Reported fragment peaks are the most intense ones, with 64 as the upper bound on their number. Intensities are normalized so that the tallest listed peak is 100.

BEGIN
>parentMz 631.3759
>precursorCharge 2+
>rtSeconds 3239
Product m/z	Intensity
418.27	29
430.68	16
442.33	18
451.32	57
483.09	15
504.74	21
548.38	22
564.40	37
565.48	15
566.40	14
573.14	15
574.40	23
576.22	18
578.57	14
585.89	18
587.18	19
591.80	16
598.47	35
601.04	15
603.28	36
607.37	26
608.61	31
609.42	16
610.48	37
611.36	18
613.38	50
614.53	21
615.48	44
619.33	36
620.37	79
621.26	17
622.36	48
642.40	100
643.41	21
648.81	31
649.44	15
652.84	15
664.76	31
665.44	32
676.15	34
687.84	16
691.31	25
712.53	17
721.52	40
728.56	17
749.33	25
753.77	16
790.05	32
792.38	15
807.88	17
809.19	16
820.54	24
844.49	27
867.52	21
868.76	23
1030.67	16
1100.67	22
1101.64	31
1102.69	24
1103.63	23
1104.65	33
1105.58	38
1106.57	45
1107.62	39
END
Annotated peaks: 442.33 [y4] | 642.40 [y6 +IS] | 844.49 [y8 +SD] | 418.27 [b1 +[TMTpro]-L] | 620.37 [b3 +SD] | 820.54 [b5 +IS] | 1030.67 [b7 +PI] | 622.36 [precursor-H2O++] | 621.26 [b3 M+1] | 643.41 [y6 M+1]
Suggested sequence: [TMTpro]-LSDISPIGR
Certainty: fairly confident, 85%
Other possibilities: something else [doubtful, 15%]
Mods: a TMTpro tag on the N-terminus
Molecular formula: C49[13C]7H97N13[15N]2O17
Share of listed intensity explained: 22%
Bond coverage: 4 of 8
Protein: Kinesin-like protein KIF1B (KIF1B, O60333)
Position in protein: 1609-1617
Species: Homo sapiens

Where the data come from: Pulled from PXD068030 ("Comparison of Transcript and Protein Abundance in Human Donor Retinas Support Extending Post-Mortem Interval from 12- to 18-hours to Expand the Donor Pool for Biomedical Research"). The sample was obtained from Homo sapiens. Experimental condition: material: retina (macular punch inferior to fovea); mixed in multiplex: post-mortem interval 12 h and 18 h, 7 donors; fraction: high pH fraction 27% acetonitrile. Peptides were generated by digestion with trypsin. Instrument: Orbitrap Eclipse (fragmentation by CID). Fragment tolerance: 0.5 m/z.